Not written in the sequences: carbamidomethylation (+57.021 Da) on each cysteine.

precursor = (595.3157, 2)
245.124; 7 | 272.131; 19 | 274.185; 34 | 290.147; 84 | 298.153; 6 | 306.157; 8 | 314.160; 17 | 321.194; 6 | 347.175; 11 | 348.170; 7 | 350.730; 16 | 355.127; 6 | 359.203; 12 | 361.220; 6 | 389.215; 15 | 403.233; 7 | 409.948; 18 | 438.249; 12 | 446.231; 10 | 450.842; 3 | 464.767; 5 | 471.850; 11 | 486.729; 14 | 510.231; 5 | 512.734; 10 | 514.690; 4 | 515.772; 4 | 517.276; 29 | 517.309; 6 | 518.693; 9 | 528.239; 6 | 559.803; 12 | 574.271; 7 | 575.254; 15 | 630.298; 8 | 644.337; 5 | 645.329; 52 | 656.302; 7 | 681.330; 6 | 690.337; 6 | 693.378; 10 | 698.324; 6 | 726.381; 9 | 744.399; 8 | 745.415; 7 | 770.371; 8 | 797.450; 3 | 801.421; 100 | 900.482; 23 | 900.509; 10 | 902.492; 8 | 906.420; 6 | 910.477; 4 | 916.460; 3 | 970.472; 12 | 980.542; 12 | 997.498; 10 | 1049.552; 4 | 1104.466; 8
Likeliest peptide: AAFVGVQAGDVR 0.99
Intensity explained: 54%
Source protein: E1-E2 cation pump ATPase fixI (fixI, A0A0H3C6P0)
Position in protein: 515-526
Taxon: Caulobacter vibrioides
Order taken from the database: A2-F3, V11-R12
Peaks accounted for: 274.19: y(2), 290.15: b(3), 314.16: y(6)-H2O++, 361.22: a(4), 389.22: b(4), 403.23: internal FVGV, 446.23: b(5), 515.77: y(10)-NH3++, 517.28: y(5), 559.80: y(11)++, 645.33: y(6), 726.38: b(8)-H2O, 744.40: b(8), 801.42: b(9), 900.48: y(9), 916.46: b(10), 997.50: b(11)-H2O

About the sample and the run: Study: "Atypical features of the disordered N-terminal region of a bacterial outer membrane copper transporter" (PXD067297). Sample: Caulobacter vibrioides NA1000. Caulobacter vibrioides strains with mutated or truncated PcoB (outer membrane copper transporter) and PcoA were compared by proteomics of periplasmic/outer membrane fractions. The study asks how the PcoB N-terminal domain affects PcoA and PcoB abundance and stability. Experimental condition: strain: NA1000; medium: PYE. Cleavage enzyme: trypsin. Data acquired on timsTOF Pro.